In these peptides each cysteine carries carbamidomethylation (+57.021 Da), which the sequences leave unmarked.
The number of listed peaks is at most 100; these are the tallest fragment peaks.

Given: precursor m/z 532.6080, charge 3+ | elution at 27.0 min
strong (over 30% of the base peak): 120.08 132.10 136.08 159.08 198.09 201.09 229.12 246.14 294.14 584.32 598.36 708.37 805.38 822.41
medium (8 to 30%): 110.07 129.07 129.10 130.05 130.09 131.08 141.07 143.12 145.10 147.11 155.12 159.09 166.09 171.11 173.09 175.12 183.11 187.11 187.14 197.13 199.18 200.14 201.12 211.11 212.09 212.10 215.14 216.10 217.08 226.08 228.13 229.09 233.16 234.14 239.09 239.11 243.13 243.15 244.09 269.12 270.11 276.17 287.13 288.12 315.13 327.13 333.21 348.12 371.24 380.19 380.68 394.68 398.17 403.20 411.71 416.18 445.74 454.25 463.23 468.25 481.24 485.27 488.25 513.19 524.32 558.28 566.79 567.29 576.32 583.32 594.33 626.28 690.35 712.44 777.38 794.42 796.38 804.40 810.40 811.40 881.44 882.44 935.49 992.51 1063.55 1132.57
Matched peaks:
y1	132.10
y2	246.14
b2	243.13
b3	380.19
b4	481.24
b5	594.33
b6	708.37
b7	822.41
b7 2+	411.71
b8	935.49
b8 2+	468.25
b9	992.51
b10	1063.55
y2-H2O	228.13
y2-NH3	229.12
b4-H2O	463.23
b5-H2O	576.32
b7-H2O	804.40
b7-NH3	805.38
b7-NH3 2+	403.20
b9-NH3 2+	488.25
b11-H2O	1132.57
b11-H2O 2+	566.79
a2	215.14
a7	794.42
internal-GAS-H2O	198.09
internal-GAS	216.10
internal-SAE-H2O	270.11
internal-GASA	287.13
internal-SAE	288.12
internal-AEN	315.13
immonium H	110.07
b11-H2O 2+ isotope	567.29
Best candidate: LEHTINNLGASAENL - 99%
Modifications: none
Error: +4.4 ppm
Share of listed intensity explained: 38%
Backbone bonds with an ion: 11 of 14
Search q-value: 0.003
Taxon: Thermoclostridium stercorarium
Precursor neutral mass: 1594.802 Da

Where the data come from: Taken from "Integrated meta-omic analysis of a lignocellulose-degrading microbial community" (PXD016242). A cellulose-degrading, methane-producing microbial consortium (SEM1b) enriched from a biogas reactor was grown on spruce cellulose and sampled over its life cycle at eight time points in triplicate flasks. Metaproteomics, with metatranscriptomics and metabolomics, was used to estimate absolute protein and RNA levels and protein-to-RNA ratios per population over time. The sample: organism: SEM1b microbial consortium (Ruminiclostridium thermocellum, Coprothermobacter proteolyticus, Methanothermobacter thermautotrophicus and others); material: cells from culture; medium: spruce cellulose medium; time: 38 h. The peptides result from digestion with trypsin. Run on Q Exactive, fragmented with HCD.